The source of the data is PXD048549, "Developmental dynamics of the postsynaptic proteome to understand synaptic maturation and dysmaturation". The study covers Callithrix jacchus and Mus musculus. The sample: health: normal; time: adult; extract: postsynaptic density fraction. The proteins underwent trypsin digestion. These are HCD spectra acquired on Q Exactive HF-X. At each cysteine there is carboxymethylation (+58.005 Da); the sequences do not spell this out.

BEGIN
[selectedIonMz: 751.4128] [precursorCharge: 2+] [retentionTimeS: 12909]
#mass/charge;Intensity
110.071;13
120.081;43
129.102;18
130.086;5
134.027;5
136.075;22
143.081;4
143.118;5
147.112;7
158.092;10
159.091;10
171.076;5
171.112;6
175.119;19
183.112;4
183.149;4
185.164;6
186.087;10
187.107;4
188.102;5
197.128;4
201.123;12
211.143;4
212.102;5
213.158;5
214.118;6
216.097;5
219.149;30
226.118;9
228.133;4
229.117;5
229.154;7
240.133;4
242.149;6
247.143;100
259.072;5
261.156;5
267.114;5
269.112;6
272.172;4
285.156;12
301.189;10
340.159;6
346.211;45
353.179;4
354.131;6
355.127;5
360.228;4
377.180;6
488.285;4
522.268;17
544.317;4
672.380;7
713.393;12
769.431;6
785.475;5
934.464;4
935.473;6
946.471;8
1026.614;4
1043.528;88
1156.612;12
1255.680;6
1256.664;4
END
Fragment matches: 175.119 y1; 544.317 y4; 672.380 y5; 946.471 y7; 1043.528 y8; 522.268 y8++; 1156.612 y9; 1255.680 y10; 247.143 b2; 346.211 b3; 158.092 y1-NH3; 219.149 a2; 183.149 internal LP-CO; 185.164 internal VL-CO; 211.143 internal LP; 213.158 internal VL; 242.149 internal IQ; 259.072 internal PC; 360.228 internal FVL; 120.081 imm F
Peptide matches:
  VFVLPCIQQIQR [firm, 99%]
Mods: only the fixed ones | Mass error: -0.8 ppm | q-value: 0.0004 | Neutral mass: 1500.811 Da | Stretches of unproven order: V1-F2, C6-I7, Q9-Q11